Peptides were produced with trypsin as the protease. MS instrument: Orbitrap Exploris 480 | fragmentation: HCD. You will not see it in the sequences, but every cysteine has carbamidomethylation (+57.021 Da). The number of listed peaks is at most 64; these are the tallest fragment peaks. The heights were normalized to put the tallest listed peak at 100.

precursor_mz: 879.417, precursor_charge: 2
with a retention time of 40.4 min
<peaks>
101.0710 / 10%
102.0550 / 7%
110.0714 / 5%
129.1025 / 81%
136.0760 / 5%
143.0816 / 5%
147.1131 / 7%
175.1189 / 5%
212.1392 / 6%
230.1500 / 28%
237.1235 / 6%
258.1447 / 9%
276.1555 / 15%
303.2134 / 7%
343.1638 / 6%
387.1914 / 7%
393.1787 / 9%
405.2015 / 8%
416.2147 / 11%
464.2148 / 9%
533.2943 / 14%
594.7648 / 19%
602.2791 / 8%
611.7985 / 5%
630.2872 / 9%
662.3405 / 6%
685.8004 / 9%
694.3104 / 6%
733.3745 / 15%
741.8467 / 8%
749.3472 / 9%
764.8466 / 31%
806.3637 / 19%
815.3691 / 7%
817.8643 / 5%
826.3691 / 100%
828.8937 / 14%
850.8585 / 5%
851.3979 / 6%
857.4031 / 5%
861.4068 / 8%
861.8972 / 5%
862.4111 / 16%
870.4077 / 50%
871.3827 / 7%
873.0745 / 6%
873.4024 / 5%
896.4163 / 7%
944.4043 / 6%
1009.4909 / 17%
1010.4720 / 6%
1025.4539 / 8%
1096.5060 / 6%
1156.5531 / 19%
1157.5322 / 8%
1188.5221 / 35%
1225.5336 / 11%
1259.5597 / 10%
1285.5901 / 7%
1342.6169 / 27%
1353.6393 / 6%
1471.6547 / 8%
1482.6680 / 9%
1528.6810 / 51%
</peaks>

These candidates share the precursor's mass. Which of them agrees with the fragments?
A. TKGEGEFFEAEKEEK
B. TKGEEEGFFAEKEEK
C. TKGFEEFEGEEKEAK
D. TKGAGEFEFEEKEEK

The answer is A, TKGEGEFFEAEKEEK.

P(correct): 99%
Marked peaks: 102.0550 [imm E] | 129.1025 [y1-H2O] | 147.1131 [y1] | 212.1392 [b2-H2O] | 230.1500 [b2] | 258.1447 [y2-H2O] | 276.1555 [y2] | 387.1914 [y3-H2O] | 405.2015 [y3] | 416.2147 [b4] | 533.2943 [y4] | 602.2791 [b6] | 662.3405 [y5] | 733.3745 [y6] | 741.8467 [b13^2] | 749.3472 [b7] | 764.8466 [y13^2] | 806.3637 [b14^2] | 828.8937 [y14^2] | 862.4111 [y7] | 870.4077 [precursor-H2O^2] | 896.4163 [b8] | 1009.4909 [y8] | 1025.4539 [b9] | 1096.5060 [b10] | 1156.5531 [y9] | 1225.5336 [b11] | 1285.5901 [y10] | 1342.6169 [y11] | 1353.6393 [b12] | 1471.6547 [y12] | 1482.6680 [b13] | 1528.6810 [y13]